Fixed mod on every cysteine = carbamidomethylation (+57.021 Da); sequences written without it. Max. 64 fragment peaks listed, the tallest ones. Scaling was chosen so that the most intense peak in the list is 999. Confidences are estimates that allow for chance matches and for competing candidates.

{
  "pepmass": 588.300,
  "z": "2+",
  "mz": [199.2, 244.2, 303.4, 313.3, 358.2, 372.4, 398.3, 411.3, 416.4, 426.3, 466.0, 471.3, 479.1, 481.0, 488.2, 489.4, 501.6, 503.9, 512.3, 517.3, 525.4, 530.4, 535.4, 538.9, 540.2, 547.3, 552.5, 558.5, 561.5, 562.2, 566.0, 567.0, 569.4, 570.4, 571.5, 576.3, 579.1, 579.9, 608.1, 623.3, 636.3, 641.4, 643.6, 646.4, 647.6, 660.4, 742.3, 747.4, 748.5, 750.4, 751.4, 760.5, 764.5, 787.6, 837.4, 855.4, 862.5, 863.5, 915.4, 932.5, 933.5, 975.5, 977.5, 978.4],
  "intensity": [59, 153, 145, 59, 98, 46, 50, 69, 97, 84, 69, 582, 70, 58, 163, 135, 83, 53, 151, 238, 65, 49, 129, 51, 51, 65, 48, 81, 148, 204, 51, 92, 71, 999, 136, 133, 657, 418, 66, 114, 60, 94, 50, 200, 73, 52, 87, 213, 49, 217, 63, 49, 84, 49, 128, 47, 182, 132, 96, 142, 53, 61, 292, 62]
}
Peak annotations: y2 +QR = 303.4, y3 +L = 416.4, y4 +T = 517.3, y5 +E = 646.4, y6 +T = 747.4, y7 +D = 862.5, y8 +L = 975.5, y8^2 = 488.2, b5 = 530.4, b7 +ET = 760.5, y3-H2O = 398.3, b4-H2O = 411.3, b5-H2O = 512.3, b6-H2O = 641.4, b7-H2O = 742.3, b8-H2O = 855.4, precursor-H2O^2 = 579.1, y5 13C = 647.6, y6 13C = 748.5
First choice: EALDTETLQR - high, 99%
Monoisotopic mass: 1174.5830 Da
Intensity explained: 31%
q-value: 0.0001
Neutral mass: 1174.585 Da

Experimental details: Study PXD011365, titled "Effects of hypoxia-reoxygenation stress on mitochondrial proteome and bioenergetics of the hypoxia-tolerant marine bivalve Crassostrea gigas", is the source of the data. organism=Magallana gigas. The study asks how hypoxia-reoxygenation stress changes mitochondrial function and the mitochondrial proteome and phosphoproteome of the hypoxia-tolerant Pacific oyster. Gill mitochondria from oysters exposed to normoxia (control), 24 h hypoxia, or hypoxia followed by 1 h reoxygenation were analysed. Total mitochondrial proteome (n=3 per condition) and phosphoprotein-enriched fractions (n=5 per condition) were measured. Conditions of this sample: material: gill mitochondria; extract: phosphoprotein-enriched mitochondrial proteins. The protein sample was treated with trypsin for digestion. Fragment tolerance: 0.5 m/z.